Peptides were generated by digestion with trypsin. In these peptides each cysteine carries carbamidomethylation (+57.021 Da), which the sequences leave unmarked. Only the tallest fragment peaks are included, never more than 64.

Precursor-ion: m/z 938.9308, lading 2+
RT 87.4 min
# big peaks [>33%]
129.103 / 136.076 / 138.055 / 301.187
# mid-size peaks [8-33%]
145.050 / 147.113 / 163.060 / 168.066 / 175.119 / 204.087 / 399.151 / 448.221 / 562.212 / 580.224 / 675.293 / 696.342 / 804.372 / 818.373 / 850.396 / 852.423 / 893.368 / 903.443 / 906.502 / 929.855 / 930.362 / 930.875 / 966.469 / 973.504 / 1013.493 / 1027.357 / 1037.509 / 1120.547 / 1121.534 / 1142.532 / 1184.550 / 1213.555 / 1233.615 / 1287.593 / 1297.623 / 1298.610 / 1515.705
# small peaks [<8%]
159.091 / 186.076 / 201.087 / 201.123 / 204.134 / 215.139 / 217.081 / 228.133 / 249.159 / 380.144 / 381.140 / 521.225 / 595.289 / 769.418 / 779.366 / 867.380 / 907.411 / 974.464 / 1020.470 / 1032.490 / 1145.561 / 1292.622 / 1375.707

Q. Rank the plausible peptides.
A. EATDYLM[Oxidation]ANGVTFM[Oxidation]PGK, secure, 99%

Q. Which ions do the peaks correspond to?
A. y1 147.11; y2 204.13; y3 301.19; y4 448.22; y5 595.29; y6 696.34; y8 852.42; y9 966.47; y10 1037.51; y11 1184.55; y12 1297.62; b2 201.09; b5 580.22; y1-H2O 129.10; y10-CH4SO 973.50; y10-NH3 1020.47; y11-CH4SO 1120.55; y14-H2O 2+ 779.37; b4-H2O 399.15; b5-H2O 562.21; b6-H2O 675.29; b8-H2O 893.37; internal-VT 201.12; internal-TD 217.08; internal-TDY 380.14; Imm-Y 136.08

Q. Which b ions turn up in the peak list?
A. b2 and b5.

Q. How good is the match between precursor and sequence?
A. Calculated m/z 938.9264 implies an error of +4.7 ppm.